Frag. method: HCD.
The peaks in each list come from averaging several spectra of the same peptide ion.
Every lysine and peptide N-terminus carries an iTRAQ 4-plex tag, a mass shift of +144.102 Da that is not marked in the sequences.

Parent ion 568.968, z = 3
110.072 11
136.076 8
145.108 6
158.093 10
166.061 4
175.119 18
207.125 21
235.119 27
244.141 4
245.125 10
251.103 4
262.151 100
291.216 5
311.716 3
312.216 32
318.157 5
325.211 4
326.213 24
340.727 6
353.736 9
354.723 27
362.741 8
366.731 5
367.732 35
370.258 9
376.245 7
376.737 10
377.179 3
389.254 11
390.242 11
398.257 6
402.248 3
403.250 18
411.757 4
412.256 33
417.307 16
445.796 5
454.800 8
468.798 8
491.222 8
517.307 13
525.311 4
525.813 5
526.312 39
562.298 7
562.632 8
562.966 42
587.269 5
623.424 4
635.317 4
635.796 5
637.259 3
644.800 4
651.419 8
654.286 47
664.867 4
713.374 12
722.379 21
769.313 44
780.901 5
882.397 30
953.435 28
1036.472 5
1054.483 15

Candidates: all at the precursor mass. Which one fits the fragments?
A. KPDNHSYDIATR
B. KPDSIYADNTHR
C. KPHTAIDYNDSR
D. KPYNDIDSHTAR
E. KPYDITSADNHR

C, i.e. KPHTAIDYNDSR.

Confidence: 0.99
Marked peaks: 175.119 [y1 +R], 262.151 [y2 +S], 377.179 [y3 +D], 491.222 [y4 +N], 654.286 [y5 +Y], 769.313 [y6 +D], 882.397 [y7 +I], 953.435 [y8 +A], 1054.483 [y9 +T], 644.800 [y11(2+) +PH], 417.307 [b1 +K], 651.419 [b3 +PH], 326.213 [b3(2+)], 376.737 [b4(2+) +T], 412.256 [b5(2+) +A], 468.798 [b6(2+) +I], 526.312 [b7(2+) +D], 664.867 [b9(2+) +YN], 722.379 [b10(2+) +D], 158.093 [y1-NH3], 244.141 [y2-H2O], 245.125 [y2-NH3], 637.259 [y5-NH3], 1036.472 [y9-H2O], 587.269 [y10-H2O(2+)], 635.796 [y11-H2O(2+)], 367.732 [b4-H2O(2+)], 403.250 [b5-H2O(2+)], 517.307 [b7-H2O(2+)], 713.374 [b10-H2O(2+)], 623.424 [a3], 562.966 [precursor-H2O(3+)], 207.125 [PH-CO internal], 235.119 [PH internal], 635.317 [PHTAID internal], 110.072 [H immonium], 136.076 [Y immonium], 145.108 [intact tag]